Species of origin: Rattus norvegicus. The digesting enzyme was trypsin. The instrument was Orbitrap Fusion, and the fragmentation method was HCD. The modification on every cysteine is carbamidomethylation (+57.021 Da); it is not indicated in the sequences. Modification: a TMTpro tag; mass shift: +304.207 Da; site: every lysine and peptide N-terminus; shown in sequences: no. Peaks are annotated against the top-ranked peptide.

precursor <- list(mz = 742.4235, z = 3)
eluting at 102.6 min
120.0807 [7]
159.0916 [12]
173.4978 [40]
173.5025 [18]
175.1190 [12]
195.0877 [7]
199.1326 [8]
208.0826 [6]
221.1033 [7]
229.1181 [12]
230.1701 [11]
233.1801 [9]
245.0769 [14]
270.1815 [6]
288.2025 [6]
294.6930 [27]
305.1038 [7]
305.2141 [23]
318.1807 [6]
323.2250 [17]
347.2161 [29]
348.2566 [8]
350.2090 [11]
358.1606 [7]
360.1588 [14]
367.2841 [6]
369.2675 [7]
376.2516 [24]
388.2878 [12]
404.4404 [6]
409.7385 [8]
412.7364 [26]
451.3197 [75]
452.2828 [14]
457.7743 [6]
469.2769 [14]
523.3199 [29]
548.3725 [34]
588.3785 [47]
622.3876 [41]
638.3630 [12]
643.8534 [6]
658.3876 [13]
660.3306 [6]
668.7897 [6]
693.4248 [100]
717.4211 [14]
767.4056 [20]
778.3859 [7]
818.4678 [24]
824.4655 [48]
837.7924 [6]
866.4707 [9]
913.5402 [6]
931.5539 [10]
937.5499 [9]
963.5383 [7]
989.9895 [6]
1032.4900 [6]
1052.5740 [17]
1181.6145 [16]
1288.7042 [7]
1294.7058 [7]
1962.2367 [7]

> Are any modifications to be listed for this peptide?
No reportable modification.

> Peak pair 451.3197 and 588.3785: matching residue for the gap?
The spacing comes out at 137.0588. That corresponds to histidine (H), residue mass 137.0589.

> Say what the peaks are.
y1 +K (451.3197) | y2 +H (588.3785) | y2++ (294.6930) | y3 +E (717.4211) | y4 +T (818.4678) | y4++ (409.7385) | y5 +L (931.5539) | y8 +DEL (1288.7042) | b1 +A (376.2516) | b2 +F (523.3199) | b3 +V (622.3876) | b4 +A (693.4248) | b5 +M (824.4655) | b6 +L (937.5499) | b7 +D (1052.5740) | b8 +E (1181.6145) | b9 +L (1294.7058) | y3-H2O++ (350.2090) | y5-H2O (913.5402) | a1 (348.2566) | LD internal (229.1181) | DE internal (245.0769) | FVA internal (318.1807) | LDE internal (358.1606) | MLD internal (360.1588) | immonium F (120.0807) | whole tag (305.2141)

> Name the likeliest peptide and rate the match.
AFVAMLDELLTEHK (confidence 99%)

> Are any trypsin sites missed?
There are none.

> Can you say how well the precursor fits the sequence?
The theoretical value, m/z 742.4214, yields a relative error of +2.9 ppm.

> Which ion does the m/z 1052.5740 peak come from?
That's b7 at m/z 1052.5740, in other words the first 7 residues (AFVAMLD), charge 1+.